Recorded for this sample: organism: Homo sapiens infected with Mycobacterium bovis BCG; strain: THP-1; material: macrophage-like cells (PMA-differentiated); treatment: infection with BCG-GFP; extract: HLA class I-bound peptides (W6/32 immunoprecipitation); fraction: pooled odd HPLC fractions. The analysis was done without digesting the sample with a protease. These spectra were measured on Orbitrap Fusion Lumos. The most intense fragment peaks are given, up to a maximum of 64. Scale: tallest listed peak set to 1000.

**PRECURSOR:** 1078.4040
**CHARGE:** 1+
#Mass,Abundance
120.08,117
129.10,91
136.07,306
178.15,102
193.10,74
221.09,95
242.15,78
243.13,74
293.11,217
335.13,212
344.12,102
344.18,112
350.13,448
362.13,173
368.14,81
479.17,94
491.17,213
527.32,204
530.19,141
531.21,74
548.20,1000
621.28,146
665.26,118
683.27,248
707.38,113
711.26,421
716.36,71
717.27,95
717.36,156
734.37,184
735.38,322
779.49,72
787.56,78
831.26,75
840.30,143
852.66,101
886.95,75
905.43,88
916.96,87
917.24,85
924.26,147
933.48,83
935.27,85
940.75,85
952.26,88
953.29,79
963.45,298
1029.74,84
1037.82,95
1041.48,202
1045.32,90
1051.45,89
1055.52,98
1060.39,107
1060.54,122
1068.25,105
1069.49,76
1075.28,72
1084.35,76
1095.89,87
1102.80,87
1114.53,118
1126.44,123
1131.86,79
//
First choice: (-17.03)-QSYEGYEGY 99%
Molecular formula: C49H59N9O19; Calculated mass: 1077.3927 Da; Precursor mass error: +3.7 ppm; Matched intensity: 39%; Bond coverage: 5 of 8; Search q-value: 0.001
Ion assignments: Imm-Y 136.07; y2-H2O 221.09; y3-H2O 350.13; b3 362.13; y3 368.14; internal EGYE 479.17; b4 491.17; b5-H2O 530.19; y4 531.21; b5 548.20; a6 683.27; b6 711.26; y6 717.27; b7 840.30; precursor-H2O 1060.39